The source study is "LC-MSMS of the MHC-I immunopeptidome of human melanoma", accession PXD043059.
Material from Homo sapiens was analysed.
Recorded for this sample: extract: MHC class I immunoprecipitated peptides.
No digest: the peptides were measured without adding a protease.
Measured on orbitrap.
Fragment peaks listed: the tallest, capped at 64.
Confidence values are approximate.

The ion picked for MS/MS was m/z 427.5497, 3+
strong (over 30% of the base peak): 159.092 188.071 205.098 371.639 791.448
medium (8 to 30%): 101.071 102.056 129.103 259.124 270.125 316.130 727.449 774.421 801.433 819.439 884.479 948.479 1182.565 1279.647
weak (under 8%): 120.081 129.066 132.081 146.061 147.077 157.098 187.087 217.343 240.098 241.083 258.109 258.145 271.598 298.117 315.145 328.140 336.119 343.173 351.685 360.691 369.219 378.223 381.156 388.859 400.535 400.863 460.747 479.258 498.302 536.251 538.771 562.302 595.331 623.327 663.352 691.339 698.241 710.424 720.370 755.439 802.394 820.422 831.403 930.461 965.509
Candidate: KSKAM[Oxidation]TGVEQW
Probability: 99%
Mods: oxidation on M5
Formula: C55H89N15O18S
Calculated monoisotopic mass: 1279.6231 Da
Precursor mass error: +3.3 ppm
Explained intensity: 40%
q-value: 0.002
Source protein: T-complex protein 1 subunit gamma (CCT3, P49368)
Residues: 425-435
Species: Homo sapiens
Precursor neutral mass: 1279.627 Da
Order taken from the database: K1-M5
Peak assignments:
* 205.098 = y1
* 562.302 = b5
* 663.352 = b6
* 720.370 = b7
* 360.691 = b7(2+)
* 819.439 = b8
* 948.479 = b9
* 538.771 = b10(2+)
* 187.087 = y1-H2O
* 315.145 = y2-H2O
* 316.130 = y2-NH3
* 498.302 = b5-CH4SO
* 351.685 = b7-H2O(2+)
* 755.439 = b8-CH4SO
* 801.433 = b8-H2O
* 884.479 = b9-CH4SO
* 930.461 = b9-H2O
* 791.448 = a8
* 258.145 = internal-TGV
* 101.071 = Q immonium
* 102.056 = E immonium
* 159.092 = W immonium